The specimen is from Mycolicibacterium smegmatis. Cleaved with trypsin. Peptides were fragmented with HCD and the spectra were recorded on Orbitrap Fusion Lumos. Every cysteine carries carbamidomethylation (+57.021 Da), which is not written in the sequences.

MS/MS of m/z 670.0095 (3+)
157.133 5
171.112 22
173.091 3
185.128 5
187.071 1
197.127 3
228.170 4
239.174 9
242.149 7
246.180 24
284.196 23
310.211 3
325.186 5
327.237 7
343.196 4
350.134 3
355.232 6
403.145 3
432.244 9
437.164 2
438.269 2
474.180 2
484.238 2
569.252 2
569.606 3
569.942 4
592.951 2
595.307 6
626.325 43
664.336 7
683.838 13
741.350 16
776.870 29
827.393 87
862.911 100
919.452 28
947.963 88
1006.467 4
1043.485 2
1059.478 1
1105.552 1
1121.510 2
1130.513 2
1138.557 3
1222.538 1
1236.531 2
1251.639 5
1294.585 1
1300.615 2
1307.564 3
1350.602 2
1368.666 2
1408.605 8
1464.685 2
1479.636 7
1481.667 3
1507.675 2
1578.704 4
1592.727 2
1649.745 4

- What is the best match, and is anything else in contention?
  {"IGLATADDIRNWSYGEVK": "99%"}

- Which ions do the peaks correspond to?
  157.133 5 LA-CO internal
171.112 22 b2
173.091 3 AT internal
185.128 5 LA internal
187.071 1 AD internal
197.127 3 unassigned
228.170 4 y2-H2O
239.174 9 unassigned
242.149 7 GLA internal
246.180 24 y2
284.196 23 b3
310.211 3 unassigned
325.186 5 unassigned
327.237 7 a4
343.196 4 GLAT internal
350.134 3 YGE internal
355.232 6 b4
403.145 3 TADD internal
432.244 9 y4
437.164 2 SYGE internal
438.269 2 b5-H2O
474.180 2 unassigned
484.238 2 unassigned
569.252 2 unassigned
569.606 3 unassigned
569.942 4 unassigned
592.951 2 unassigned
595.307 6 y5
626.325 43 y10 2+
664.336 7 precursor-NH3 3+
683.838 13 y11 2+
741.350 16 y12 2+
776.870 29 y13 2+
827.393 87 y14 2+
862.911 100 y15 2+
919.452 28 y16 2+
947.963 88 y17 2+
1006.467 4 unassigned
1043.485 2 unassigned
1059.478 1 unassigned
1105.552 1 unassigned
1121.510 2 unassigned
1130.513 2 unassigned
1138.557 3 y9
1222.538 1 unassigned
1236.531 2 unassigned
1251.639 5 y10
1294.585 1 unassigned
1300.615 2 unassigned
1307.564 3 unassigned
1350.602 2 unassigned
1368.666 2 unassigned
1408.605 8 unassigned
1464.685 2 unassigned
1479.636 7 unassigned
1481.667 3 unassigned
1507.675 2 unassigned
1578.704 4 unassigned
1592.727 2 unassigned
1649.745 4 unassigned